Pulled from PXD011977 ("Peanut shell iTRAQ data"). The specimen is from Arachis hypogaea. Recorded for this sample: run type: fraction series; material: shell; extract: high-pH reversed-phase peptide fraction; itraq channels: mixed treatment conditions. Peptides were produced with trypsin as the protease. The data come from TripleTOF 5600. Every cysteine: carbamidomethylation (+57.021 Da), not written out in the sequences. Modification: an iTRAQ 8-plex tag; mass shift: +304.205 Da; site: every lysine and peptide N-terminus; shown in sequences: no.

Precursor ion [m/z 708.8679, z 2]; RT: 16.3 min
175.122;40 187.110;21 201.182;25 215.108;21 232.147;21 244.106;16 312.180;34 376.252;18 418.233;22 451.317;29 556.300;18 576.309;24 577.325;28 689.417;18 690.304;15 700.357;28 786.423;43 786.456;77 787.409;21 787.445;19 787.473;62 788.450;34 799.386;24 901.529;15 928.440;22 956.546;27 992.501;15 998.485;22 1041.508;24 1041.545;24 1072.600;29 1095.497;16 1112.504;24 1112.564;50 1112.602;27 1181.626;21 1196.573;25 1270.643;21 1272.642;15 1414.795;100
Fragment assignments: 175.122 (y(1)); 312.180 (y(2)); 556.300 (y(4)); 799.386 (y(6)); 928.440 (y(7)); 1041.508 (y(8)); 376.252 (b(1)); 992.501 (b(6)); 700.357 (prec-NH3++)
Assignment: ALENEMLHR, very strong
Mods: only the fixed ones
Chemical formula: C53[13C]7H101N18[15N]O18S
Intensity explained: 20%
Backbone bonds with an ion: 7 of 8
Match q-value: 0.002
Neutral mass: 1415.721 Da
Stretches of unproven order: N4-E5